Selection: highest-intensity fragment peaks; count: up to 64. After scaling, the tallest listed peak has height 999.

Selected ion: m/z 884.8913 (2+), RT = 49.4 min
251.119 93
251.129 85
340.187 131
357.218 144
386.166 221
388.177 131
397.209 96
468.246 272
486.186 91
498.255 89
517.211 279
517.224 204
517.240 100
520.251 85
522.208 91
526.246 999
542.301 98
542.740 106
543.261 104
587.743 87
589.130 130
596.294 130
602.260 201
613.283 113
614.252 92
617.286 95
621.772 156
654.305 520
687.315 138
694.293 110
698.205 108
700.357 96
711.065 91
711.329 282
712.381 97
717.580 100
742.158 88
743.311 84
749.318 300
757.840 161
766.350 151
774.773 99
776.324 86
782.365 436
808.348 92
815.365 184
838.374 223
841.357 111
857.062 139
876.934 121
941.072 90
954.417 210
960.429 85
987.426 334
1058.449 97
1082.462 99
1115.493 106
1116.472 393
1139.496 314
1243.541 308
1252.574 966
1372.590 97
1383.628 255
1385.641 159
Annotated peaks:
386.166	y3 +FGY
517.211	y4 +M
687.315	y6 +GL
815.365	y7 +Q
987.426	y9 +GD
1058.449	y10 +A
1115.493	y11 +G
1243.541	y12 +Q
1372.590	y13 +E
397.209	b4
526.246	b5 +E
654.305	b6 +Q
711.329	b7 +G
782.365	b8 +A
954.417	b10 +GD
1082.462	b11 +Q
1139.496	b12 +G
1252.574	b13 +L
1383.628	b14 +M
694.293	b7-NH3
498.255	a5
340.187	internal PLE
468.246	internal PLEQ
Candidates, best first:
#1 ADPLEQGAGDQGLMFGY [99%]
Modifications: none | Chemical formula: C77H113N19O27S | Share of listed intensity explained: 56% | Bond coverage: 10 of 16 | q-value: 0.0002 | Organism: Escherichia coli | Cleavage: one end was not made by the enzyme | Stretches of unproven order: A1-L4, G9-D10, F15-Y17

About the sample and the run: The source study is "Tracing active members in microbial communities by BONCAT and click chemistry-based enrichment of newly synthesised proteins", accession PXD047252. The study covers Saccharomyces cerevisiae and Escherichia coli str. K-12 substr. W3110. Proteolytic enzyme: trypsin. The instrument in this experiment was Bruker Daltonics timsTOF series.